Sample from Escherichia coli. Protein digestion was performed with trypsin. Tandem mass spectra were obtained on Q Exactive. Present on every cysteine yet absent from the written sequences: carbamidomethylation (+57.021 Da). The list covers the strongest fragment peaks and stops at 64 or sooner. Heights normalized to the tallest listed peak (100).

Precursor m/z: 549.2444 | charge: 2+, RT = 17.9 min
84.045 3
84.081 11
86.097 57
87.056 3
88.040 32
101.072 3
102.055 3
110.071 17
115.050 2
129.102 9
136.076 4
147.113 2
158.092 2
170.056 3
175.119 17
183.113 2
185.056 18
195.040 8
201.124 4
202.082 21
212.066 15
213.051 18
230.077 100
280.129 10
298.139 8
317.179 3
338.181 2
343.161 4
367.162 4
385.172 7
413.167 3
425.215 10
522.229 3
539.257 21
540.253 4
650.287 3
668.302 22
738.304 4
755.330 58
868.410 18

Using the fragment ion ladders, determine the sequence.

Converting the precursor at m/z 549.2444 (2+) to neutral mass gives 1096.474 Da.

y series, reading in from the C-terminus, initial value water plus a proton (19.018):
y1 175.119: +156.101 = R
y2 338.181: +163.062 = Y
y3 425.215: +87.034 = S
y4 539.257: +114.042 = N
y5 668.302: +129.045 = E
y6 755.330: +87.028 = S
y7 868.410: +113.080 = L/I
Last y -> MH+ (whole peptide): 229.07 = a gap, perhaps D + N

b ladder (N-terminus first), start = proton (1.007):
b2 230.077: +229.070 = a gap, perhaps D + N
b3 343.161: +113.084 = L/I

Sequence with mass gaps: [229.070 Da]LSENSYR. Leu and Ile weigh the same, so both are written L.

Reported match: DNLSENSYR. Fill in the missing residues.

229.070 Da is DN, whose residues add up to 229.070.
Whole peptide: calculated 1096.479 Da, measured 1096.474.

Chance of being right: 0.99
Assignments:
- 84.045: imm E-H2O
- 86.097: imm L/I
- 87.056: imm N
- 88.040: a1
- 102.055: imm E
- 136.076: imm Y
- 158.092: y1-NH3
- 175.119: y1
- 183.113: LS-H2O internal
- 201.124: LS internal
- 202.082: a2
- 212.066: b2-H2O
- 213.051: b2-NH3
- 230.077: b2
- 338.181: y2
- 343.161: b3
- 413.167: b4-NH3
- 425.215: y3
- 522.229: y4-NH3
- 539.257: y4
- 650.287: y5-H2O
- 668.302: y5
- 738.304: y6-NH3
- 755.330: y6
- 868.410: y7